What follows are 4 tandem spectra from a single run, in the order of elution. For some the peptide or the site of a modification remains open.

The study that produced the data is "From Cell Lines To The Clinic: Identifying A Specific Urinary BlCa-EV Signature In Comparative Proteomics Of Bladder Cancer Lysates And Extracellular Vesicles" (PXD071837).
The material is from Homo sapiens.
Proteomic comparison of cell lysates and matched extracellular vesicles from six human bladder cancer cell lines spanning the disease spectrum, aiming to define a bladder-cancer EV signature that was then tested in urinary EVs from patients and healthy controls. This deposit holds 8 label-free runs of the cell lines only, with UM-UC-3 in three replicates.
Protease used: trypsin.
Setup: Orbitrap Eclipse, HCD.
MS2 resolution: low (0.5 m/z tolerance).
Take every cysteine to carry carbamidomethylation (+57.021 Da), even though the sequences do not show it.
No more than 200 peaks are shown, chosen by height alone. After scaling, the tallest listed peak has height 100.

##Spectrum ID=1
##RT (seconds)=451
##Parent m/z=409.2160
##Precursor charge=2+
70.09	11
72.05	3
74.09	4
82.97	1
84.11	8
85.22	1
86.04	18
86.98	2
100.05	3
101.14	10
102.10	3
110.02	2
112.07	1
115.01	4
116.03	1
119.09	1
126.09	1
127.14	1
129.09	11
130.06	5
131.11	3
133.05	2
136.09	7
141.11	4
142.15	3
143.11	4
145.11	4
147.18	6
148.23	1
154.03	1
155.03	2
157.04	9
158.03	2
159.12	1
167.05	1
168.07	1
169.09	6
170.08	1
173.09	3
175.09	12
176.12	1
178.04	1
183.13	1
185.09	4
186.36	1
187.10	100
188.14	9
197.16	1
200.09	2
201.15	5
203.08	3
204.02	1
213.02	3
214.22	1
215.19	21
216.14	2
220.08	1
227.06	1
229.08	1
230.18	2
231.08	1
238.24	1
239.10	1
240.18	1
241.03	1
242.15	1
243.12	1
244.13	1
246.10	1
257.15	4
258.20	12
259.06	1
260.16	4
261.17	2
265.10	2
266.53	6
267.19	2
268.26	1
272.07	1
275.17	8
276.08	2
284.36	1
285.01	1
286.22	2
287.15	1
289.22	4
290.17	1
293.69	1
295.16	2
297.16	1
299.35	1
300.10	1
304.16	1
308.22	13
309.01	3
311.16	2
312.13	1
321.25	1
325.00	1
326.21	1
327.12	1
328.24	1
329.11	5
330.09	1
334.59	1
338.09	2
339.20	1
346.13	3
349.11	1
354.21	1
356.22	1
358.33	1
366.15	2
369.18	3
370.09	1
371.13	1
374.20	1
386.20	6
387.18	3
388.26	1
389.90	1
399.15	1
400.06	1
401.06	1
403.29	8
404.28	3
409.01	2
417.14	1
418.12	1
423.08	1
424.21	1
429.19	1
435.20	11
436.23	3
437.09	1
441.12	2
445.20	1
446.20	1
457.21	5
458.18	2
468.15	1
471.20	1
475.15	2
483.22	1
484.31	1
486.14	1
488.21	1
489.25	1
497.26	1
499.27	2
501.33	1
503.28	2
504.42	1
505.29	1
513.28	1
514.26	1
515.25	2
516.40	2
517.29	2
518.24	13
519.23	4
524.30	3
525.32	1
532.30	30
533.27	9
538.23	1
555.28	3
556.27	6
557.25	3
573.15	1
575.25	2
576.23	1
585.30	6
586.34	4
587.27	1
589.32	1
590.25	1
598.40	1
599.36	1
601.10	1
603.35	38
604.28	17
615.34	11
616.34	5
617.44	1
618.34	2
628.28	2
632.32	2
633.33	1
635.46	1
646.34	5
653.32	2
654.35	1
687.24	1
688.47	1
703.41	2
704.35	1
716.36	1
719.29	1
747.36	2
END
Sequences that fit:
  TIAPCQK (prob. 95%)
Precursor error: +1.3 ppm
Measured neutral mass: 816.417 Da
Order taken from the database: T1-I2
What each peak is: 147.18 y1+, 275.17 y2+, 435.20 y3+, 532.30 y4+, 603.35 y5+, 215.19 b2+, 129.09 y1-H2O+, 257.15 y2-H2O+, 653.32 b6-H2O+, 74.09 a1+, 187.10 a2+, 258.20 a3+ or y2-NH3+, 70.09 immonium P, 86.04 immonium L/I, 436.23 y3+ iso1, 533.27 y4+ iso1, 604.28 y5+ iso1, 654.35 b6-H2O+ iso1

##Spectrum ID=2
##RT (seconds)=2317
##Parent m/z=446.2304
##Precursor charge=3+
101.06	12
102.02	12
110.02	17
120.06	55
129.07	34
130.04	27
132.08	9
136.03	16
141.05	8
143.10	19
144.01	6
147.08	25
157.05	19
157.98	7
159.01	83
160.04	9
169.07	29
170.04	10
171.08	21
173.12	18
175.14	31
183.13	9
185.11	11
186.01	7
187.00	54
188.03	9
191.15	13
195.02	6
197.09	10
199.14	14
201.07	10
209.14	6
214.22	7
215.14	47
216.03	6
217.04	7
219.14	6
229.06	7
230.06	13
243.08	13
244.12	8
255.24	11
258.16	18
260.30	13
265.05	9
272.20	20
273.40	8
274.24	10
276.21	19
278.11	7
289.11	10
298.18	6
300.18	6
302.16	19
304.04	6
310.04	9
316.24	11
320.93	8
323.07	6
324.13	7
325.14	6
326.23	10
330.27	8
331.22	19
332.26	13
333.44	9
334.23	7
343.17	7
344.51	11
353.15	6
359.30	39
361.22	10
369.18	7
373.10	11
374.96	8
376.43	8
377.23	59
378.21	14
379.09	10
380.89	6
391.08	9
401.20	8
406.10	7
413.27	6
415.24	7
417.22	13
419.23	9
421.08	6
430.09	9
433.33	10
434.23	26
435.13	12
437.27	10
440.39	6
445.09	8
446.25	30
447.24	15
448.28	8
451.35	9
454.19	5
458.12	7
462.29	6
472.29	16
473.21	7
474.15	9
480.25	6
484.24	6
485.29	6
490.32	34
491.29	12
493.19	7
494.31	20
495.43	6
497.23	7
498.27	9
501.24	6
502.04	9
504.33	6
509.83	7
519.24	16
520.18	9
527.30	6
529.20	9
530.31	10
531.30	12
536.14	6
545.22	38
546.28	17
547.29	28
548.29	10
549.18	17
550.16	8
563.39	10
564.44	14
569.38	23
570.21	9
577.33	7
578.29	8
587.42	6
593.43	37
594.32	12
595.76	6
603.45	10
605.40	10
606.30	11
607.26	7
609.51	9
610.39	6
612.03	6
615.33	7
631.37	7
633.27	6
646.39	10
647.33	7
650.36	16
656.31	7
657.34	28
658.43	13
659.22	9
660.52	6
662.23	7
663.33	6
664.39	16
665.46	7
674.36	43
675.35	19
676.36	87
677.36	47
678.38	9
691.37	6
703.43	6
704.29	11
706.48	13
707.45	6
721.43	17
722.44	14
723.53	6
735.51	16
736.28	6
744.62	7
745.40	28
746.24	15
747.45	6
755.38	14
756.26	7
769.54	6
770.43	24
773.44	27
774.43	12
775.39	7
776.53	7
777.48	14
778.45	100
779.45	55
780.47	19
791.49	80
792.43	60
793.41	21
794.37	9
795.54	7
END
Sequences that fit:
  QNAHIVEWSPR (prob. 95%)
Precursor error: +0.7 ppm
Measured neutral mass: 1335.669 Da
Order taken from the database: Q1-N2, A3-I5
What each peak is: 175.14 y1+, 272.20 y2+, 359.30 y3+, 545.22 y4+, 674.36 y5+, 773.44 y6+, 243.08 b2+, 527.30 y4-H2O+, 101.06 a1+, 215.14 a2+, 110.02 immonium H, 159.01 immonium W, 546.28 y4+ iso1, 675.35 y5+ iso1, 774.43 y6+ iso1

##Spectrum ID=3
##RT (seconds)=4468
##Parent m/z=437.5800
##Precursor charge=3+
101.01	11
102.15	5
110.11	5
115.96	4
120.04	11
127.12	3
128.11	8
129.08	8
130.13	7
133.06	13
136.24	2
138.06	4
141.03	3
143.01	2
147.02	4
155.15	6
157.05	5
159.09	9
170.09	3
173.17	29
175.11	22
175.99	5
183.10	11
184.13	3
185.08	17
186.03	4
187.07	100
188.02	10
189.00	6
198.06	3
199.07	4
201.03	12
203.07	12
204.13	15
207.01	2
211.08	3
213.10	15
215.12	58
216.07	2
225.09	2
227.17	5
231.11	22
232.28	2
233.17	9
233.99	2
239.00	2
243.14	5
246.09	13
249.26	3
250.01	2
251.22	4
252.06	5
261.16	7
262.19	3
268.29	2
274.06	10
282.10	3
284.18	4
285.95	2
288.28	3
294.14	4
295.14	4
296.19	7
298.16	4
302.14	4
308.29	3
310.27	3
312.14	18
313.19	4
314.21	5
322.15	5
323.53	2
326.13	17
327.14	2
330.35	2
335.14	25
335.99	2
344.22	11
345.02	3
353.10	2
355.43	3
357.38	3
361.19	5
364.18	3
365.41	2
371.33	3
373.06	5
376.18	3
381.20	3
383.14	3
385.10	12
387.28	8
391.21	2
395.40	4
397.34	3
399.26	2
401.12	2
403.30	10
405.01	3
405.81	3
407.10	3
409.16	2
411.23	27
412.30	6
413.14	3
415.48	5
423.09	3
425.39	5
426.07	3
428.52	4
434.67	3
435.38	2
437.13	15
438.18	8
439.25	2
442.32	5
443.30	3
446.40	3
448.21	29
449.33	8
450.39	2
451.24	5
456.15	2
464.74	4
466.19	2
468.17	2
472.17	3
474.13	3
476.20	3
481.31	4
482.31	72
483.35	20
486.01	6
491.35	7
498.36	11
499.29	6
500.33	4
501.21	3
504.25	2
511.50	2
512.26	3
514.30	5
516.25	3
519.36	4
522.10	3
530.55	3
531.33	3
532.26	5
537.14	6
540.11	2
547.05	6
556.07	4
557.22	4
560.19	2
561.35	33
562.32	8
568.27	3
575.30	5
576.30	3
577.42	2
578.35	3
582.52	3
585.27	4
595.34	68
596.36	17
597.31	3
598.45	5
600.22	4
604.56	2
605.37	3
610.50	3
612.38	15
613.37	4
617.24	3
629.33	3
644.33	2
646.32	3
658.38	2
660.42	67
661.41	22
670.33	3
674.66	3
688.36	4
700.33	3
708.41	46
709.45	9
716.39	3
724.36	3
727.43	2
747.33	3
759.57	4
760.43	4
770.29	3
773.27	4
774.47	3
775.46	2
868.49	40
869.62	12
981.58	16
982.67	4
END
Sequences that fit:
  VTELCLLAVHR (prob. 99%)
Precursor error: +0.4 ppm
Measured neutral mass: 1309.718 Da
Order taken from the database: V1-T2
What each peak is: 175.11 y1+, 312.14 y2+, 411.23 y3+, 482.31 y4+, 595.34 y5+, 708.41 y6+, 868.49 y7+, 981.58 y8+, 201.03 b2+, 716.39 b6+, 183.10 b2-H2O+, 173.17 a2+, 110.11 immonium H, 412.30 y3+ iso1, 483.35 y4+ iso1, 596.36 y5+ iso1, 709.45 y6+ iso1, 869.62 y7+ iso1, 982.67 y8+ iso1

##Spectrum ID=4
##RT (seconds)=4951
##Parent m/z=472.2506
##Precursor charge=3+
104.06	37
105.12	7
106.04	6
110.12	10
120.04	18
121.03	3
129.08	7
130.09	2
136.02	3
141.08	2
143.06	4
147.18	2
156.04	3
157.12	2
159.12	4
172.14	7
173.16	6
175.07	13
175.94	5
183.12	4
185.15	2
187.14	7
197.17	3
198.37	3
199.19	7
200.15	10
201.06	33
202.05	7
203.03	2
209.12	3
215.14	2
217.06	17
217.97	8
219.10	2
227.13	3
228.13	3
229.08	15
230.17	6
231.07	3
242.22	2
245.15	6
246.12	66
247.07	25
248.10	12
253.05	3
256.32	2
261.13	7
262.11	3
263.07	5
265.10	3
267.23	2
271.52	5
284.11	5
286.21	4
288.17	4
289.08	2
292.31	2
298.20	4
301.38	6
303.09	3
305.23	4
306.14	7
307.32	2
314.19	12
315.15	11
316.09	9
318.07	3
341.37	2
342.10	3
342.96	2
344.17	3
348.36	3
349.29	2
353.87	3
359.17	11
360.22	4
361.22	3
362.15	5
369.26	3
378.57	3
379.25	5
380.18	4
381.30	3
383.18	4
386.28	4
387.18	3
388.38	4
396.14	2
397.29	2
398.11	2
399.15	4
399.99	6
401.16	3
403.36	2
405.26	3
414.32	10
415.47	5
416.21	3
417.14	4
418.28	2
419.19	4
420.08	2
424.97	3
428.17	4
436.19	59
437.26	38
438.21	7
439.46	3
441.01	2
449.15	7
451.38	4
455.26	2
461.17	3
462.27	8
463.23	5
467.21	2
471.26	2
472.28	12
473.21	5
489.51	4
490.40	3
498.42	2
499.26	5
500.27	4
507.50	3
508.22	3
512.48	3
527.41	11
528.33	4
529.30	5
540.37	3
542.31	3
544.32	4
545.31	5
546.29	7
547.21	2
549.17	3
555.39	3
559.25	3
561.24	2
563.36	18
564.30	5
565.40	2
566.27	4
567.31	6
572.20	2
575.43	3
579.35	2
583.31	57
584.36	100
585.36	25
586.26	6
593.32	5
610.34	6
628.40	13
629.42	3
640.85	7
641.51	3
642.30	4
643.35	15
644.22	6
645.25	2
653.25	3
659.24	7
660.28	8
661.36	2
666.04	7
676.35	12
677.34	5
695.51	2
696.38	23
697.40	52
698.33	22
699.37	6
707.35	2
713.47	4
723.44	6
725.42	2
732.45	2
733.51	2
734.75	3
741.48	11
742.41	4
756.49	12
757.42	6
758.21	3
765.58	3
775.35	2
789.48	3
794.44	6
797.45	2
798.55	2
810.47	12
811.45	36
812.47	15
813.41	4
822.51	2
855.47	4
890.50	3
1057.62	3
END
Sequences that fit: no reliable match
Measured neutral mass: 1413.730 Da